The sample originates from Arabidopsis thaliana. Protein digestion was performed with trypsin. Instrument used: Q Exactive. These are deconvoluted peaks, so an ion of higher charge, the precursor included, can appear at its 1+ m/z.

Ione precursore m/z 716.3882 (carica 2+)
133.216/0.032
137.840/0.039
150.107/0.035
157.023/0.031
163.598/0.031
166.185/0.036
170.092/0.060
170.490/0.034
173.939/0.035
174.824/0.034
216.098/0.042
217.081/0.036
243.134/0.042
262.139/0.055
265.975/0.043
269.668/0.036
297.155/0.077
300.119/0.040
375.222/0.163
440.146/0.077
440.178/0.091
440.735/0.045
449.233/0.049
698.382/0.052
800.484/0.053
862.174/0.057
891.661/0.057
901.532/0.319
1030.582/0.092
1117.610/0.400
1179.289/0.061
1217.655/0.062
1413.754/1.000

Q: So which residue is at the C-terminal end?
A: The residue is lysine (K).

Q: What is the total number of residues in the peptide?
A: 13 residues in total.

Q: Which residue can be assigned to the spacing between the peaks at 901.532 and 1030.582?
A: Between the peaks lies a gap of 129.050, matching glutamate (E), for which the residue mass is 129.043.

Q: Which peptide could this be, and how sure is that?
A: QSVSETLQAIIDK
P(correct): 99%

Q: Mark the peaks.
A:
m/z 216.10: b2
m/z 262.14: y2
m/z 297.16: b3-H2O
m/z 375.22: y3
m/z 800.48: y7
m/z 901.53: y8
m/z 1030.58: y9
m/z 1117.61: y10

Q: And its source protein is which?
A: Phospholipase-like protein (PEARLI 4) family protein (At4g38550, A0A1P8B5D8), residues 475 to 487 (other genes whose proteins hold it: 4).

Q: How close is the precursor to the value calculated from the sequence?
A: The calculated m/z comes out at 716.3881, for an error of +0.1 ppm.